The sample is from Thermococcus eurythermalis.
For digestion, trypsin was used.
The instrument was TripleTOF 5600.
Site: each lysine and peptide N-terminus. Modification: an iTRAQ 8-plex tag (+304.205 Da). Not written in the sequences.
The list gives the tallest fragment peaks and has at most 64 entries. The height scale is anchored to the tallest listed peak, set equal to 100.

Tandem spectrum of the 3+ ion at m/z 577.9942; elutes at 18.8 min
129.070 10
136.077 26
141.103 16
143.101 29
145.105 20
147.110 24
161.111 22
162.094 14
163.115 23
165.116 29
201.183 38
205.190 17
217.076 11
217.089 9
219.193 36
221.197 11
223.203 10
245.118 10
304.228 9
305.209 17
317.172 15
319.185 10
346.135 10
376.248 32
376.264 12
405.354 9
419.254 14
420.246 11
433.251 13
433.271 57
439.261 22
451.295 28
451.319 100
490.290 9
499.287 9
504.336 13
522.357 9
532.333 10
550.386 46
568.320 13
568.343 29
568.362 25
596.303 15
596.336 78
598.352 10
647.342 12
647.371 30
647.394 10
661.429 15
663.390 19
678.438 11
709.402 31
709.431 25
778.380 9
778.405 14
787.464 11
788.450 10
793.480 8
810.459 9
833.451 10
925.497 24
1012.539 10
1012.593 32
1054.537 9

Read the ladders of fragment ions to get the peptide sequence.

Precursor record: m/z 577.9942 | charge 3+ | neutral mass 1730.961 Da.

Here is the y series, read from the C-terminus and starting from water plus a proton (19.018):
y1 451.319: +432.301 = K(+304.21)
y2 550.386: +99.067 = V
y3 678.438: +128.052 = Q
Mass difference, last y ion to MH+: 1053.53 = a stretch that the mass alone does not identify

Reading the b ions from the N-terminus, with a proton (1.007) as the start:
b1 376.248: +375.241 = A with the terminal +304.21
b2 433.271: +57.023 = G
b3 596.336: +163.065 = Y
b4 709.431: +113.095 = L/I
b5 810.459: +101.028 = T
b6 925.497: +115.038 = D
b7 1054.537: +129.040 = E
Subtract the last b ion from the whole peptide (MH+, less water): 659.42 = a stretch that the mass alone does not identify

We match the spectrum to AGYLTDEQVK, calculated mass 1730.966 Da. The ladders do not distinguish L from I.

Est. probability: 99%
Ions assigned: 451.319 -> y1 +K, 550.386 -> y2 +V, 678.438 -> y3 +Q, 376.248 -> b1 +A, 433.271 -> b2 +G, 596.336 -> b3 +Y, 709.431 -> b4 +L, 810.459 -> b5 +T, 925.497 -> b6 +D, 1054.537 -> b7 +E, 661.429 -> y3-NH3, 568.343 -> a3, 136.077 -> immonium Y, 305.209 -> intact tag